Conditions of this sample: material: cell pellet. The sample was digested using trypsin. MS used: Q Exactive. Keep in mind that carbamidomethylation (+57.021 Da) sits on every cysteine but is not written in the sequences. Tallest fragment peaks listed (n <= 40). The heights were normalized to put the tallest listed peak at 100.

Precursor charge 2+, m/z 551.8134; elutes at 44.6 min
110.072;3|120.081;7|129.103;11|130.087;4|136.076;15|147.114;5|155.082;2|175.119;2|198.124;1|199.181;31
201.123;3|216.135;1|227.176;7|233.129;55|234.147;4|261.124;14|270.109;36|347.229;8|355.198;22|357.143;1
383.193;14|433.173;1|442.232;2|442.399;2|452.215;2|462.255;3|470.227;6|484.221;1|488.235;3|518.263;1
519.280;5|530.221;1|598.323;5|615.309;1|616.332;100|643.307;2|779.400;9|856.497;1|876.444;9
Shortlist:
- ILPYPGDISK	very high
Mods: none
Calculated monoisotopic mass: 1101.6070 Da
Explained intensity: 87%
Observed mass: 1101.612 Da
Peak identities:
616.332  y6
233.129  internal PY-CO
270.109  internal PGD
199.181  a2
136.076  immonium Y
383.193  internal PGDI
261.124  internal PY
129.103  y1-H2O
876.444  y8
779.400  y7
347.229  y3
227.176  b2
470.227  internal PGDIS
598.323  y6-H2O
147.114  y1
519.280  y5
130.087  y1-NH3
234.147  y2
201.123  internal IS
462.255  y4
155.082  internal PG
643.307  internal PYPGDI
433.173  internal YPGD
216.135  y2-H2O